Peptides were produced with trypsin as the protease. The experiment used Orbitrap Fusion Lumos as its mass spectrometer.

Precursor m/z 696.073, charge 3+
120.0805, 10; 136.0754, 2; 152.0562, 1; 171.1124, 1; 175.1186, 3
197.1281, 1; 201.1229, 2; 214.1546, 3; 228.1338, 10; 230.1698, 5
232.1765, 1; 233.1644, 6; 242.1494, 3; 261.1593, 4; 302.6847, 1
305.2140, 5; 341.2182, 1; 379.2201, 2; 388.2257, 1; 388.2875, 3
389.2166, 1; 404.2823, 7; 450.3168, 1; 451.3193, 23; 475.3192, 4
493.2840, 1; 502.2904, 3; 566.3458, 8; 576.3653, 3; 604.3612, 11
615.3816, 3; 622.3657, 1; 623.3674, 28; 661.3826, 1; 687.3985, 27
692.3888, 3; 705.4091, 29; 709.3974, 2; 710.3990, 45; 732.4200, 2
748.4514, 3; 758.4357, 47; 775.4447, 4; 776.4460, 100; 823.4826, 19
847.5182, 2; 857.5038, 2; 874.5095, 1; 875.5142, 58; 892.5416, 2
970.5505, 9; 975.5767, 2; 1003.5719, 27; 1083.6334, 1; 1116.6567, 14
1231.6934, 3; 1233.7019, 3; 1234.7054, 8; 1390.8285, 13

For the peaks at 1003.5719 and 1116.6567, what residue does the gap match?
The peaks are 113.0848 apart, matching leucine or isoleucine (L/I) with residue mass 113.0841.

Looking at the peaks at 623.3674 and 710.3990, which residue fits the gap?
Subtraction gives 87.0316, which matches the residue mass of serine (S) (87.0320).

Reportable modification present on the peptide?
Yes. Mods: a TMTpro tag on the N-terminus and a TMTpro tag on K14.

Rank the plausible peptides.
[TMTpro]-VAETAVQLFISGDK[TMTpro]
Confidence: 99%
Other contenders: n/a

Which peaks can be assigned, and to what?
120.0805	F immonium
171.1124	internal AV
201.1229	internal IS
214.1546	internal QL-CO
228.1338	internal VQ
233.1644	internal LF-CO
242.1494	internal QL
261.1593	internal LF
305.2140	cleaved tag
341.2182	internal VQL
389.2166	internal QLF
404.2823	b1
451.3193	y1
475.3192	b2
566.3458	y2
576.3653	a3
604.3612	b3
623.3674	y3
687.3985	b4-H2O
692.3888	y4-H2O
705.4091	b4
710.3990	y4
748.4514	a5
758.4357	b5-H2O
776.4460	b5
823.4826	y5
847.5182	a6
857.5038	b6-H2O
875.5142	b6
970.5505	y6
975.5767	a7
1003.5719	b7
1083.6334	y7
1116.6567	b8

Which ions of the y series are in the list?
y1, y2, y3, y4, y5, y6 and y7.